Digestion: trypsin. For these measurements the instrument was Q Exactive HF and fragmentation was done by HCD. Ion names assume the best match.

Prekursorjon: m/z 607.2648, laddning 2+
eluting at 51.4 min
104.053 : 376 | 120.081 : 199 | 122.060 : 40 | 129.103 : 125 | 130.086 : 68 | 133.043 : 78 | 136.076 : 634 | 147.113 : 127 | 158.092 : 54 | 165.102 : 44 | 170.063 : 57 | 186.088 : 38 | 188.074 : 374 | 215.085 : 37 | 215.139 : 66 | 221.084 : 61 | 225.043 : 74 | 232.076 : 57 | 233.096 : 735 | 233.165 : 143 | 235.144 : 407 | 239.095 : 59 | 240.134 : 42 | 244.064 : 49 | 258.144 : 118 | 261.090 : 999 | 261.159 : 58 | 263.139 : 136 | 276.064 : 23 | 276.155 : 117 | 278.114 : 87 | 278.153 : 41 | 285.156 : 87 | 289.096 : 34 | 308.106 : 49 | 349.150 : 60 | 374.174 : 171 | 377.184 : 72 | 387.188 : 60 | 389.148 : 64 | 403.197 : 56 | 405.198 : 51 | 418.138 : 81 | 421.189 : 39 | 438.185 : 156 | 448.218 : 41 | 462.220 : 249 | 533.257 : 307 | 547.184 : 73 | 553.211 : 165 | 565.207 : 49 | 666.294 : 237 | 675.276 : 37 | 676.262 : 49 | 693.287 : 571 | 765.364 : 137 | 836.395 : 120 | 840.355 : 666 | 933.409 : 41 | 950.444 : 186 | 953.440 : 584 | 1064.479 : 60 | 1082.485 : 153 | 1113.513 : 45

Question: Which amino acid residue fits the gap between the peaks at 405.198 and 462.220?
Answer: Peak-to-peak difference 57.022; matches glycine (G), residue mass 57.021.

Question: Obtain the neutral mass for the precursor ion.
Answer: Using (m/z − 1.00728) × 2, the mass is 1212.515 Da.

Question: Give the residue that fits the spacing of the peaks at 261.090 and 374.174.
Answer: Observed 113.084, residue mass 113.084, matched to leucine or isoleucine (L/I).

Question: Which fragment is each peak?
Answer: y1 (147.11) | y2 (276.16) | y3 (405.20) | y4 (462.22) | y5 (533.26) | y6 (693.29) | y7 (840.36) | y8 (953.44) | y9 (1082.49) | b2 (261.09) | b3 (374.17) | y1-H2O (129.10) | y1-NH3 (130.09) | y2-H2O (258.14) | y3-H2O (387.19) | y6-H2O (675.28) | y6-NH3 (676.26) | y9-H2O (1064.48) | a2 (233.10) | internal C[+57.0215]A (232.08) | internal LF-CO (233.17) | internal LF (261.16) | internal C[+57.0215]AG (289.10) | internal FC[+57.0215] (308.11) | internal C[+57.0215]AGE (418.14) | internal LFC[+57.0215] (421.19) | imm M (104.05) | imm F (120.08) | imm C(cam) (133.04)

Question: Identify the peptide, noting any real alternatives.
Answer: MELFC[+57.0215]AGEEK
Chance of being right: 99%
Apparently also in the isolation window: VYNAVLDC[+57.0215]MK [z=2] - b2 (263.14) | y2 (278.15) | b3 (377.18) | y3 (438.19) | b4 (448.22) | y4 (553.21) | y5 (666.29) | y6 (765.36) | y8 (950.44) | y9 (1113.51)